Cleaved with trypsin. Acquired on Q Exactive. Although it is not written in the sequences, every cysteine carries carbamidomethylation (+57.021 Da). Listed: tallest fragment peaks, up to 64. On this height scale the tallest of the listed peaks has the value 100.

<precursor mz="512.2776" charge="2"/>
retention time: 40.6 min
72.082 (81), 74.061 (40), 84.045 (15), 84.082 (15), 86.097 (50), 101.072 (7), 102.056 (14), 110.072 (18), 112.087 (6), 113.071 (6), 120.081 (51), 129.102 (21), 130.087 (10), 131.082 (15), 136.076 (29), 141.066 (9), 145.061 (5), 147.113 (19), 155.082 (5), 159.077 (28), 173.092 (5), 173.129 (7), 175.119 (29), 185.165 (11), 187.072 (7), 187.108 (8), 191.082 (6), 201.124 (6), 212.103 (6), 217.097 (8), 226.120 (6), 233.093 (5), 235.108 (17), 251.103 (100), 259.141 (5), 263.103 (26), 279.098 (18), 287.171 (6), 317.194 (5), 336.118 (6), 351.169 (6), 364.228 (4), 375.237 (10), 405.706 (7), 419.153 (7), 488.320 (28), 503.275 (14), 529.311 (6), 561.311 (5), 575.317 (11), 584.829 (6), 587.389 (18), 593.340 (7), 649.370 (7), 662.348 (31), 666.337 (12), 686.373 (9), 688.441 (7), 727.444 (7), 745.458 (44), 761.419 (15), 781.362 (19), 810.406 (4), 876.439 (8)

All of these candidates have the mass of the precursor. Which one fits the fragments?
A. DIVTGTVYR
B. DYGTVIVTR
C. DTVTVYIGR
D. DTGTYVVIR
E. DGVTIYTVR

Answer: B
Matched b and y ion counts: 2 for A, 8 for B, 1 for C, 1 for D and 2 for E.

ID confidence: high
Fragment annotation: 72.08 = imm. V | 74.06 = imm. T | 86.10 = imm. L/I | 112.09 = imm. R-NH3 | 131.08 = int. GT-CO | 136.08 = imm. Y | 141.07 = int. GT-H2O | 159.08 = int. GT | 173.13 = int. TV-CO | 175.12 = y1 | 201.12 = int. TV | 251.10 = a2 | 259.14 = y2-NH3 | 279.10 = b2 | 336.12 = b3 | 364.23 = y7-H2O++ | 375.24 = y3 | 419.15 = b4-H2O | 488.32 = y4 | 503.28 = precursor-H2O++ | 587.39 = y5 | 688.44 = y6 | 727.44 = y7-H2O | 745.46 = y7